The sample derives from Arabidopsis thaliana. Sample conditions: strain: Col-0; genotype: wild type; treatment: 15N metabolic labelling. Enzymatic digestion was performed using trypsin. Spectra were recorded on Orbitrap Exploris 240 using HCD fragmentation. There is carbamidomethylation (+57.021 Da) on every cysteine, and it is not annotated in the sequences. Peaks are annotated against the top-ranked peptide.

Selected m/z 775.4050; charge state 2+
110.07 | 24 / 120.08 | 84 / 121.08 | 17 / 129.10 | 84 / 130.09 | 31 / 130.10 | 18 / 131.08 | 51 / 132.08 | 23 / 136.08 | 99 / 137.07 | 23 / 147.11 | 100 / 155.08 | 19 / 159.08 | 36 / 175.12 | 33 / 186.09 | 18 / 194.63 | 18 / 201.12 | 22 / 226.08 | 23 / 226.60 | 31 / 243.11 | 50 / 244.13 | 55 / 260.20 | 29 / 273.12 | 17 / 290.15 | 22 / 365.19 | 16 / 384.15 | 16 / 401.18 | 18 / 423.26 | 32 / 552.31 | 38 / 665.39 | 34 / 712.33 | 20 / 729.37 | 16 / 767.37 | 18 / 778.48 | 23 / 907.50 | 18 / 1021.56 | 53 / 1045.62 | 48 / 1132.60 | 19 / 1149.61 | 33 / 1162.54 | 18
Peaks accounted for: 147.11 y1 | 260.20 y2 | 423.26 y3 | 552.31 y4 | 665.39 y5 | 778.48 y6 | 907.50 y7 | 1021.56 y8 | 1149.61 y9 | 159.08 b2 | 273.12 b3 | 401.18 b4 | 129.10 y1-H2O | 130.09 y1-NH3 | 1132.60 y9-NH3 | 384.15 b4-NH3 | 131.08 a2 | 186.09 int(AN) | 243.11 int(NQ) | 136.08 immonium Y
Ranking:
1. SANQQNEILEYLK, probability 0.99
Modifications: none; Share of listed intensity explained: 59%; Precursor neutral mass: 1548.795 Da; Order taken from the database: S1-A2